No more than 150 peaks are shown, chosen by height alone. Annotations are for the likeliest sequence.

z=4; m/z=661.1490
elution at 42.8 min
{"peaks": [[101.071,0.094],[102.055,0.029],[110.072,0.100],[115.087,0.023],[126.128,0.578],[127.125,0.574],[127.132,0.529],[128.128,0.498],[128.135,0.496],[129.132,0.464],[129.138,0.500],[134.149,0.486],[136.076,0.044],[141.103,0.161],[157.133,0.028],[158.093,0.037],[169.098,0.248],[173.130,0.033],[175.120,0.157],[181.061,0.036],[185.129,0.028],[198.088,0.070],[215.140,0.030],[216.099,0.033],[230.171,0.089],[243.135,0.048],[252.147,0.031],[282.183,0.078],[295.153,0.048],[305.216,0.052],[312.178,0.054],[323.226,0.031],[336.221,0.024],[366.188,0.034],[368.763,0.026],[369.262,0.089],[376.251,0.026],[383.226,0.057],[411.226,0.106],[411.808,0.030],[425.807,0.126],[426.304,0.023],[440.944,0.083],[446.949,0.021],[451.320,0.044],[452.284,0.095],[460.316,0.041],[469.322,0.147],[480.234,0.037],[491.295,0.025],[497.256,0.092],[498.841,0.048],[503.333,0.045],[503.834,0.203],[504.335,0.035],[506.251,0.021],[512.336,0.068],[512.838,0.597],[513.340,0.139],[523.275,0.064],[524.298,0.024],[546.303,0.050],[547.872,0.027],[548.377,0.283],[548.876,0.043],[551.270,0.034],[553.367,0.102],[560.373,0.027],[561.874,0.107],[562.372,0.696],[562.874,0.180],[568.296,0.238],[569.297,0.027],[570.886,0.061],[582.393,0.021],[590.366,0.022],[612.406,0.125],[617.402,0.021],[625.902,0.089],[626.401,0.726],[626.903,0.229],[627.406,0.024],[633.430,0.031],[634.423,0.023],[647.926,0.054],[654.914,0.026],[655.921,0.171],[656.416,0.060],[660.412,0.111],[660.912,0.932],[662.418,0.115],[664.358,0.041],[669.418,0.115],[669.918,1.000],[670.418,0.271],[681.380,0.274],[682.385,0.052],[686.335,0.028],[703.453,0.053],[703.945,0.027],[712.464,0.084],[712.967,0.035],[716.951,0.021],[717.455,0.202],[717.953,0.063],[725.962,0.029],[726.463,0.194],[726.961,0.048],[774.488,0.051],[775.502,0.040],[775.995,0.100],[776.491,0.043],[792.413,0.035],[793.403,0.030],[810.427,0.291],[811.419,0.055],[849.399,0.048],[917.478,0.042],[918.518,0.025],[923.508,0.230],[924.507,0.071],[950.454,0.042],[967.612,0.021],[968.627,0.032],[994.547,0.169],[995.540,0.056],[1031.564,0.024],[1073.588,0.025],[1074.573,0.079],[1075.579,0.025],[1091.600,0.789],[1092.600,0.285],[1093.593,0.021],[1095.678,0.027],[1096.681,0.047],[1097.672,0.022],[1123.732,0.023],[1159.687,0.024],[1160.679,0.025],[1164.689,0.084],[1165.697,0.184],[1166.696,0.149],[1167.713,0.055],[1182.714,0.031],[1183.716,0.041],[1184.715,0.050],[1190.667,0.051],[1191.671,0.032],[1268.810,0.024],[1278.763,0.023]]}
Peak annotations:
- y1 +R, 175.120
- y2 +H, 312.178
- y4 +NA, 497.256
- y5 +A, 568.296
- y6 +I, 681.380
- y7 +E, 810.427
- y8 +L, 923.508
- y9 +A, 994.547
- y10 +P, 1091.600
- y10 2+, 546.303
- y11 +V, 1190.667
- b1 2+ +[TMTpro]-K[TMTpro], 369.262
- b2 2+ +I, 425.807
- b3 2+ +S, 469.322
- b4 2+ +S, 512.838
- b5 +V, 1123.732
- b5 2+, 562.372
- b6 2+ +Q, 626.401
- b7 2+ +S, 669.918
- b8 2+ +I, 726.463
- b9 2+ +V, 775.995
- b17 2+, 1165.697
- y1-NH3, 158.093
- y2-NH3, 295.153
- y3-NH3, 366.188
- y4-NH3, 480.234
- y5-NH3, 551.270
- y6-NH3, 664.358
- y7-H2O, 792.413
- y7-NH3, 793.403
- y10-H2O, 1073.588
- y10-NH3, 1074.573
- b3-H2O 2+, 460.316
- b4-H2O 2+, 503.834
- b5-H2O 2+, 553.367
- b6-H2O 2+, 617.402
- b8-H2O 2+, 717.455
- PA-CO internal, 141.103
- AL-CO internal, 157.133
- PA internal, 169.098
- AL internal, 185.129
- QS-H2O internal, 198.088
- LE-CO internal, 215.140
- QS internal, 216.099
- LE internal, 243.135
- PAL internal, 282.183
- PALE internal, 411.226
- imm Q, 101.071
- imm E, 102.055
- imm H, 110.072
- intact tag, 305.216
- reporter, 126.128
- reporter, 127.125
- reporter, 127.132
- reporter, 128.128
- reporter, 128.135
- reporter, 129.132
- reporter, 129.138
- reporter, 134.149
- b4-H2O 2+ iso1, 504.335
- b4 2+ iso1, 513.340
- b5 2+ iso1, 562.874
- y5 iso1, 569.297
- b6 2+ iso1, 626.903
- b6 2+ iso2, 627.406
- b7 2+ iso1, 670.418
- y6 iso1, 682.385
- b8-H2O 2+ iso1, 717.953
- b8 2+ iso1, 726.961
- b9 2+ iso1, 776.491
- y8 iso1, 924.507
- y10-NH3 iso1, 1075.579
- y10 iso1, 1092.600
- y11 iso1, 1191.671
First choice: [TMTpro]-K[TMTpro]ISSVQSIVPALEIANAHR
Chance of being right: 0.99
Alternative assignments: -
Mods: a TMTpro tag on the N-terminus and a TMTpro tag on K1
Chemical formula: C105[13C]14H203N29[15N]4O33
Calculated mass: 2640.5572 Da
Share of listed intensity explained: 75%
Backbone bonds with an ion: 17 of 18
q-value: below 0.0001
Protein: 60 kDa heat shock protein, mitochondrial (Hspd1, P63038)
Protein positions: 250-268
Species: Mus musculus
Probably co-isolated: [TMTpro]-FPLIEQTYYPNHR [z=3] - y4 523.275, b3 662.418, y5 686.335, b4 775.502, y6 849.399, y7 950.454

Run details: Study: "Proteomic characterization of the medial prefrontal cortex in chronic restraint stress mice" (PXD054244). In terms of species, the sample is from Mus musculus. The sample: material: medial prefrontal cortex. Proteolysis: trypsin. MS/MS acquired on Orbitrap Fusion Lumos.